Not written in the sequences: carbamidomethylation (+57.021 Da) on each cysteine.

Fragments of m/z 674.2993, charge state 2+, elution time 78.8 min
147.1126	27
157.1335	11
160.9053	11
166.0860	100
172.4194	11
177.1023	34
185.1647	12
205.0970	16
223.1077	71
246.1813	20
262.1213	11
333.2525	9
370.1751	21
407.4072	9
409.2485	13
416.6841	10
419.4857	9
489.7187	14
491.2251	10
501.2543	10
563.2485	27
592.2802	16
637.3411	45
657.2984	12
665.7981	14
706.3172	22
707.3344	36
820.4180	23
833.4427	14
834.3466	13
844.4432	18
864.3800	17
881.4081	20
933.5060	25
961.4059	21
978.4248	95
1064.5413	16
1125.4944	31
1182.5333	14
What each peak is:
ion	m/z
y1	166.0860
y2	223.1077
y3	370.1751
b6	706.3172
b8	864.3800
b9	978.4248
b9(2+)	489.7187
b10	1125.4944
b10(2+)	563.2485
b11	1182.5333
y2-18	205.0970
b9-17	961.4059
parent-17(2+)	665.7981
Proposed sequence: KNNFSDTGNFGF - 80%

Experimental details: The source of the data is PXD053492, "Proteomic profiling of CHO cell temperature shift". Material from Cricetulus griseus was analysed. Recorded for this sample: strain: CHO-K1 (monoclonal antibody producing); material: cells; medium: SFM-II; treatment: 37 °C (no shift). The peptides result from digestion with trypsin. Which instrument and fragmentation? Orbitrap Eclipse and HCD.